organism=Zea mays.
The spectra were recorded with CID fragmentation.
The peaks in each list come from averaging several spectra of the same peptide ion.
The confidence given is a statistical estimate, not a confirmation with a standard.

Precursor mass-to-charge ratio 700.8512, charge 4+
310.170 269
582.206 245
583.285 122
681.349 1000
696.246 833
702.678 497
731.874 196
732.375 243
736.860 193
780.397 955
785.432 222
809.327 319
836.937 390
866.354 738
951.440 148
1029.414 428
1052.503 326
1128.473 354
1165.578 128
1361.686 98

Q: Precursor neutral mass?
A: The m/z less the proton mass (1.00728), all multiplied by 4, is 2799.376 Da.

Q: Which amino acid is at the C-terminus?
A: K, that is, lysine.

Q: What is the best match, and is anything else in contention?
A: HEDAENIGYVIPTPVITHFIEDYK (firm)

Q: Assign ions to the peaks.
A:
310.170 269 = y2
582.206 245 = b5
583.285 122 = y9++
681.349 1000 = y11++
696.246 833 = b6
702.678 497 = ?
731.874 196 = y12++
732.375 243 = y12++ isotope
736.860 193 = ?
780.397 955 = y13++
785.432 222 = ?
809.327 319 = b7
836.937 390 = y14++
866.354 738 = b8
951.440 148 = y7
1029.414 428 = b9
1052.503 326 = y8
1128.473 354 = b10
1165.578 128 = y9
1361.686 98 = y11

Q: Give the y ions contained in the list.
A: y2, y7, y8, y9, y11, y12, y13 and y14.

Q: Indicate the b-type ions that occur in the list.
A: b5, b6, b7, b8, b9 and b10.

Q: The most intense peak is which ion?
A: The peak at m/z 681.349 is assigned to y11++, which represents the last 11 residues (PVITHFIEDYK), charge 2+.

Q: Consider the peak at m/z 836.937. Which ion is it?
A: m/z: 836.937 | Ion: y14++ | Description: the last 14 residues (IPTPVITHFIEDYK), charge 2+